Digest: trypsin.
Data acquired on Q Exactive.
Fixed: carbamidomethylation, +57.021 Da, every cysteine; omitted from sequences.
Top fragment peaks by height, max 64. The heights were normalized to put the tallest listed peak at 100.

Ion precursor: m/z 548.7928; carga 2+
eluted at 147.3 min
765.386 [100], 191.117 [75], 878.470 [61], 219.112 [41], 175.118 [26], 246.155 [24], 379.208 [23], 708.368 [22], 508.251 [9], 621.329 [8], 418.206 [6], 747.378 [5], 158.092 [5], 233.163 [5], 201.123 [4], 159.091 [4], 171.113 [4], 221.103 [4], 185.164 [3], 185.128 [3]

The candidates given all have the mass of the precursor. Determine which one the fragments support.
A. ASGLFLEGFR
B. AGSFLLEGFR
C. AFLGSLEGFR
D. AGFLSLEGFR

C: AFLGSLEGFR. Matched b and y ions stand at 4 for A, 4 for B, 8 for C and 5 for D.

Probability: 99%
Matched peaks:
| m/z | ion |
|---|---|
| 158.092 | y1-NH3 |
| 171.113 | internal LG |
| 175.118 | y1 |
| 191.117 | a2 |
| 201.123 | internal SL |
| 219.112 | b2 |
| 379.208 | y3 |
| 508.251 | y4 |
| 621.329 | y5 |
| 708.368 | y6 |
| 747.378 | y7-H2O |
| 765.386 | y7 |
| 878.470 | y8 |